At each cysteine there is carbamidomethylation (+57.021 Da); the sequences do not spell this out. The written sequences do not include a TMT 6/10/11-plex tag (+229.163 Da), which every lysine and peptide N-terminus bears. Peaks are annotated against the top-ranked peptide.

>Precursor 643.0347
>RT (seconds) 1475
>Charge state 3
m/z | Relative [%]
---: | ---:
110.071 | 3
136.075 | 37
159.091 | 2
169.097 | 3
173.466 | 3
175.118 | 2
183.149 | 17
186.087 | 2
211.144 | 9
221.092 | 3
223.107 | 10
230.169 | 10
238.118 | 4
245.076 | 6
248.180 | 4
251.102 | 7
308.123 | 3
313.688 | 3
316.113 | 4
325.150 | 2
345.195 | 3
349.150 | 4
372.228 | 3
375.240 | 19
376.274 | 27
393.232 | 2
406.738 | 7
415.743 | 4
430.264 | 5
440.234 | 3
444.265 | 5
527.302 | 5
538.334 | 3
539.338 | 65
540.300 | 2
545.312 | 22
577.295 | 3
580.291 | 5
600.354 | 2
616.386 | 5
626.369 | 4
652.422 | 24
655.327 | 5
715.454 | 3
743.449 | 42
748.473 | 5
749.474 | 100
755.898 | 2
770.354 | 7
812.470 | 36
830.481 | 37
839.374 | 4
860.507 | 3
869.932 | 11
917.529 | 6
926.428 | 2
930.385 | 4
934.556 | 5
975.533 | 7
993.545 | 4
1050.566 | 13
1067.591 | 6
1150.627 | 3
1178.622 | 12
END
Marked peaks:
376.274 → y1
539.338 → y2
652.422 → y3
749.474 → y4
375.240 → y4++
934.556 → y6
345.195 → b1
444.265 → b2
545.312 → b3
743.449 → b5
830.481 → b6
993.545 → b7
1050.566 → b8
1178.622 → b9
860.507 → y5-NH3
917.529 → y6-NH3
527.302 → b3-H2O
626.369 → b4-H2O
812.470 → b6-H2O
975.533 → b7-H2O
715.454 → a5
1150.627 → a9
183.149 → internal-PL-CO
186.087 → internal-GQ
211.144 → internal-PL
221.092 → internal-YG
223.107 → internal-SY-CO
251.102 → internal-SY
308.123 → internal-SYG
349.150 → internal-YGQ
136.075 → imm. Y
230.169 → tag ion
Interpretation: DVTVVSYGQPLYK
Probability: 99%
Mods: only the fixed ones
Species: Chaetomium thermophilum
Order taken from the database: none
Likely also present: YFDDCLDEALPNKEDWYHHQR (5+, m/z 642.71): y1 175.118, y3 440.234, b2 540.300, y4 577.295, b3 655.327, b4 770.354, b5 930.385

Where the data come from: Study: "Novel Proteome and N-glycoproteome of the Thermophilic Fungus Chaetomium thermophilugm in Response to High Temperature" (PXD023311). Species: Thermochaetoides thermophila. Experimental condition: strain: CGMCC 3.17990; material: mycelium; medium: CCM medium; time: 3 days growth; temperature: 30, 50 and 55 °C mixed in one TMT set; fraction: 11. The digest was prepared with trypsin. MS instrument: Q Exactive Plus | fragmentation: HCD.